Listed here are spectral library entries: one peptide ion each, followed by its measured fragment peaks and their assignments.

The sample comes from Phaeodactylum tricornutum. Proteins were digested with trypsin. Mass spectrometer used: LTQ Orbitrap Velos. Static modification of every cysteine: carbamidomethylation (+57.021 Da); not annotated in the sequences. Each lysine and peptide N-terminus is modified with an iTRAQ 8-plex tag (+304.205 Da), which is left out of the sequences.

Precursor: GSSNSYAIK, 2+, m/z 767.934
162.094; 100.0
201.184; 77.7
161.110; 77.0
191.121; 63.8
971.469; 52.2 b7+
451.315; 48.3 y1+
219.194; 45.7
158.081; 42.6
203.183; 36.9
157.097; 34.6
159.104; 34.5
205.190; 33.8
900.433; 33.4 b6+
737.370; 33.0 b5+
362.231; 31.0 b1+
1230.659; 30.4
160.088; 30.3
650.337; 25.3 b4+
136.076; 24.4 imm Y
221.194; 23.4
872.438; 21.2 a6+
143.101; 18.0
564.398; 17.7 y2+
223.201; 17.5
145.107; 16.6
378.235; 16.5
719.357; 16.4 b5-H2O+
305.209; 15.7 cleaved tag
449.263; 15.6 b2+
1084.552; 14.5 b8+
635.436; 13.7 y3+
178.130; 12.9
139.086; 12.7
882.420; 12.6 b6-H2O+
709.374; 12.5 a5+
421.268; 12.3 a2+
147.109; 12.2
141.094; 11.8
110.071; 11.4
943.475; 10.2 a7+
149.116; 9.9
165.118; 9.6
175.119; 9.4
349.208; 9.3
536.293; 8.9 b3+
431.252; 7.1 b2-H2O+
1213.656; 6.2
1316.687; 6.2
323.221; 6.1
205.136; 6.1
622.339; 5.9 a4+
188.111; 5.8
233.130; 5.7
322.237; 5.7
1317.658; 5.7
651.332; 5.6
665.341; 5.5
518.285; 5.4 b3-H2O+
173.110; 5.3
369.186; 5.2
1374.766; 5.1
953.450; 5.1 b7-H2O+
1372.758; 4.9
130.086; 4.9
188.151; 4.9
1212.643; 4.8
508.298; 4.8 a3+
944.463; 4.7
854.427; 4.5
360.182; 4.5
148.079; 4.5
885.549; 4.4
450.313; 4.1
1056.550; 4.0 a8+
798.498; 4.0 y4+
855.415; 3.9
129.102; 3.8
176.113; 3.8
970.477; 3.6
736.364; 3.5
883.402; 3.5 b6-NH3+
1315.675; 3.5
322.137; 3.4 int(SYA)
707.280; 3.2
608.322; 3.2
1370.756; 3.2
361.181; 3.1
251.143; 3.0
215.120; 3.0
1388.764; 3.0
667.315; 3.0
202.083; 2.8
1390.769; 2.8
1371.699; 2.8
899.447; 2.8
519.187; 2.7
1375.717; 2.6
955.480; 2.6
1392.758; 2.6
501.176; 2.6
Match probability: 0.99

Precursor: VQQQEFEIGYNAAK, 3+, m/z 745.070
1193.604; 100.0 b7+
522.352; 82.4 y2+
917.497; 80.2 b5+
451.315; 73.7 y1+
136.076; 61.1 imm Y
927.518; 55.5 y6+
404.278; 54.7 b1+
707.431; 50.4 y4+
593.389; 47.7 y3+
459.252; 43.5
532.336; 36.9 b2+
1064.564; 34.3 b6+
788.453; 31.0 b4+
660.395; 29.2 b3+
1363.713; 28.0 b9+
219.194; 26.5
1306.690; 24.9 b8+
277.119; 22.8 int(EF)
870.494; 18.9 y5+
201.184; 16.2
394.730; 15.8
193.097; 13.9 int(GY-CO)
1040.600; 13.9 y7+
221.194; 12.5
305.208; 12.5
910.491; 12.4 y6-NH3+
1165.606; 10.5 a7+
658.912; 10.4
223.202; 10.1
102.055; 10.0 imm E
335.135; 9.7 int(GYN)
736.920; 8.8
278.113; 8.6 int(YN)
257.125; 8.6 int(QQ)
406.170; 8.2 int(GYNA)
532.785; 7.8
856.429; 7.7
736.424; 7.6
258.109; 7.5 int(QE)
330.700; 7.5
221.092; 7.1 int(GY)
203.183; 7.0
1307.675; 6.7
723.438; 6.7
597.312; 6.1
141.094; 6.0
186.088; 5.9 int(NA)
149.117; 5.7
450.310; 5.6
158.092; 5.5 int(NA-CO)
349.150; 5.4 int(YNA)
900.468; 5.3 b5-NH3+
205.191; 5.3
249.123; 5.3 int(EF-CO)
1192.628; 5.2
339.214; 5.2
1184.681; 5.1
1176.574; 4.8 b7-NH3+
432.189; 4.7
521.350; 4.7
147.108; 4.6
240.097; 4.6 int(QE-H2O)
916.498; 4.6
853.468; 4.6 y5-NH3+
690.400; 4.5 y4-NH3+
514.228; 4.4
1175.591; 4.4 b7-H2O+
603.381; 4.3
497.203; 4.2
143.101; 4.2
139.087; 4.1
458.756; 4.0
662.281; 3.9
376.281; 3.9 a1+
926.518; 3.9
790.344; 3.8
519.250; 3.8
682.347; 3.5
706.426; 3.5
405.178; 3.5 int(QEF)
145.108; 3.4
911.511; 3.4
388.155; 3.3
889.490; 3.3
1195.584; 3.3
1169.633; 3.3 y8+
718.384; 3.2
534.221; 3.2
1346.672; 3.2 b9-NH3+
215.140; 3.1
1036.573; 3.1 a6+
760.466; 3.1
300.157; 3.0
654.341; 3.0
455.763; 3.0
403.272; 3.0
375.169; 3.0
1185.655; 2.9
588.779; 2.9
516.209; 2.9
Match probability: 0.99

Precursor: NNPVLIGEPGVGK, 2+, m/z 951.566
533.296; 100.0 b2+
761.479; 87.8 y5+
419.253; 67.6 b1+
729.419; 53.3 b4+
842.502; 48.2 b5+
201.184; 44.4
508.336; 37.7 y2+
219.194; 31.7
630.348; 30.6 b3+
947.544; 25.9 y7+
505.302; 23.5 a2+
701.422; 21.0 a4+
451.315; 19.7 y1+
203.183; 18.3
955.585; 18.2 b6+
712.391; 16.7 b4-NH3+
305.209; 15.8 cleaved tag
516.268; 15.0 b2-NH3+
145.108; 14.9
205.190; 14.5
147.110; 14.5
310.212; 14.4 int(PVL)
141.101; 13.9
311.171; 13.4 int(NPV)
825.475; 12.9 b5-NH3+
221.194; 12.7
814.508; 12.6 a5+
1141.651; 12.1 b8+
143.100; 11.5
197.128; 11.3 int(PV)
223.201; 11.0
1060.628; 11.0 y8+
684.395; 9.7
457.278; 9.6
488.275; 9.2
1173.712; 9.1 y9+
159.104; 8.5
391.257; 8.2 a1+
1012.612; 7.5 b7+
161.111; 7.4
139.087; 7.3
543.298; 7.0
155.082; 6.5 int(PG)
664.429; 6.4 y4+
277.119; 6.3
290.153; 6.3
149.117; 6.2
511.230; 6.2
532.294; 6.1
322.234; 6.0
607.404; 5.8 y3+
525.283; 5.8
157.097; 5.7 int(GV)
1369.818; 5.6 y11+
169.133; 5.5 int(PV-CO)
424.256; 5.3 int(NPVL)
254.150; 5.2 int(PGV)
226.155; 5.1
929.530; 5.1 y7-H2O+
872.510; 5.1 y6-H2O+
425.216; 5.0
890.524; 4.9 y6+
547.337; 4.7
609.357; 4.5 int(PVLIGE)
938.550; 4.5 b6-NH3+
444.229; 4.2
743.460; 4.1
728.429; 4.1
163.111; 4.0
165.118; 3.9
412.164; 3.9
243.146; 3.7
797.479; 3.6
175.119; 3.6
1124.616; 3.6 b8-NH3+
440.211; 3.5
315.111; 3.5
1113.662; 3.5
509.226; 3.4
841.502; 3.4
283.175; 3.3
760.486; 3.3
129.102; 3.3 int(GV-CO)
337.191; 3.2
1370.845; 3.2
995.568; 3.2 b7-NH3+
169.097; 3.2
602.356; 3.2 a3+
1174.696; 3.2
418.247; 3.2
212.101; 3.1 int(NP)
515.300; 3.1
656.400; 3.1
354.177; 3.0
613.315; 3.0 b3-NH3+
188.110; 2.9
1042.616; 2.9 y8-H2O+
226.119; 2.9
163.097; 2.8
199.180; 2.8
Match probability: 0.99

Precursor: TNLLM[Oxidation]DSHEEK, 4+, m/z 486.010
598.280; 100.0 y7++
654.823; 58.3 y8++
520.301; 54.1 b2+
633.384; 35.2 b3+
218.649; 25.8
451.315; 24.8 y1+
566.281; 16.9 y7-CH4SO++
524.764; 14.2 y6++
153.109; 13.7
622.823; 12.0 y8-CH4SO++
467.250; 9.7 y5++
711.363; 8.2 y9++
406.258; 7.9 b1+
388.246; 7.4
136.076; 7.4
305.211; 7.3 cleaved tag
718.351; 7.1
174.131; 7.0
436.885; 6.8 y8+++
294.685; 6.5
423.734; 6.2 y4++
251.648; 6.1
481.757; 6.0 precursor-NH3++++
920.414; 5.7
709.399; 5.6 y3+
580.358; 5.3 y2+
359.681; 5.3
162.114; 5.0
219.194; 4.9
158.082; 4.8
351.228; 4.7
157.097; 4.7
474.580; 4.6 y9+++
218.155; 4.5
159.104; 4.3
574.844; 4.3
161.112; 4.2
272.172; 4.2
482.003; 4.1 precursor-NH3++++ isotope
162.095; 4.1
317.197; 3.8
502.293; 3.7 b2-H2O+
768.385; 3.6 y10++
466.003; 3.4
589.271; 3.4 y7-H2O++
605.389; 3.3 a3+
597.778; 3.3
194.628; 3.2
201.184; 3.1
818.907; 3.1
654.325; 3.0
716.358; 3.0
519.300; 2.8
645.816; 2.8 y8-H2O++
465.757; 2.8
377.856; 2.8
200.140; 2.7 int(NL-CO)
160.088; 2.7
399.187; 2.6 y7+++
223.200; 2.6
481.502; 2.5 precursor-H2O++++
535.362; 2.5
607.803; 2.5 b8-H2O++
660.314; 2.5
746.468; 2.4 b4+
522.352; 2.4
490.800; 2.4
615.373; 2.4 b3-H2O+
550.379; 2.4
659.818; 2.3
144.077; 2.3
616.360; 2.3 b3-NH3+
465.274; 2.2
358.732; 2.1
630.361; 2.1
285.680; 2.1
826.439; 2.1
228.134; 2.0 int(NL)
564.398; 1.9
679.364; 1.8 y9-CH4SO++
1048.529; 1.8 y6+
145.103; 1.8
470.266; 1.7
323.220; 1.7
327.532; 1.7
442.308; 1.7
839.446; 1.7
572.778; 1.6
933.493; 1.6 y5+
110.072; 1.6 imm H
263.069; 1.6 int(M[Oxidation]D)
501.242; 1.6
102.055; 1.5 imm E
668.866; 1.5
342.234; 1.5
141.096; 1.5
720.352; 1.5
736.404; 1.5
729.453; 1.5
632.378; 1.5
Match probability: 0.99